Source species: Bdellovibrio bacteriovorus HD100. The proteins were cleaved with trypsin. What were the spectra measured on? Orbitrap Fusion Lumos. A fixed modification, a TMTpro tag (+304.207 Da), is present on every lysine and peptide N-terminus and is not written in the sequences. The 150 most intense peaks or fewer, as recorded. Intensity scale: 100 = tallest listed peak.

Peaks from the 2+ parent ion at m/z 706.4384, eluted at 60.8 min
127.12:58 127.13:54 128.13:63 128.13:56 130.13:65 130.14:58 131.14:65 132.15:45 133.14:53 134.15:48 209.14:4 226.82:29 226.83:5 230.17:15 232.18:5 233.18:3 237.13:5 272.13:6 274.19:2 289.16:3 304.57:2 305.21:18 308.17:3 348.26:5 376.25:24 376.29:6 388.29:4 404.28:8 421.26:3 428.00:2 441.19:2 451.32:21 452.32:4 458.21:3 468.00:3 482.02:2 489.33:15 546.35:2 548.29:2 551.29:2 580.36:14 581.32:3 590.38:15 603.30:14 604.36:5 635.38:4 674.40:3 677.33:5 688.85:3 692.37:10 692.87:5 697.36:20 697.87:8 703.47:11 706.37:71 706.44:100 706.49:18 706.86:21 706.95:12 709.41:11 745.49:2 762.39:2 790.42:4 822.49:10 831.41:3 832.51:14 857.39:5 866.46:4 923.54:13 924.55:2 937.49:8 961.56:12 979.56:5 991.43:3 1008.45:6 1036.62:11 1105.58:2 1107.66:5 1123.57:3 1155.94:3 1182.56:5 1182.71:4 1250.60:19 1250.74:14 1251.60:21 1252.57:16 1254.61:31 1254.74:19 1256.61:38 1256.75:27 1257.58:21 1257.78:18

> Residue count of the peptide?
It has 7 residues.

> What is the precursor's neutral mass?
The calculation (m/z − 1.00728) × 2 returns 1410.862 Da.

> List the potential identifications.
ALTLEEK
Reliability: very high, 99%
Not ruled out: n/a

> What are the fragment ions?
* 127.12 = reporter ion
* 127.13 = reporter ion
* 128.13 = reporter ion
* 128.13 = reporter ion
* 130.13 = reporter ion
* 130.14 = reporter ion
* 131.14 = reporter ion
* 132.15 = reporter ion
* 133.14 = reporter ion
* 134.15 = reporter ion
* 305.21 = whole tag
* 348.26 = a1
* 376.25 = b1
* 451.32 = y1
* 452.32 = y1 M+1
* 489.33 = b2
* 580.36 = y2
* 590.38 = b3
* 692.37 = y3-17
* 703.47 = b4
* 706.44 = prec^2
* 709.41 = y3
* 822.49 = y4
* 832.51 = b5
* 923.54 = y5
* 924.55 = y5 M+1
* 961.56 = b6
* 1036.62 = y6

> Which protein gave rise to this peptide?
Methyltransferase (AZI87_08765, A0A162GZ84), residues 175 to 181; the same sequence is also encoded elsewhere (other genes: 1).

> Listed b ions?
b1, b2, b3, b4, b5 and b6.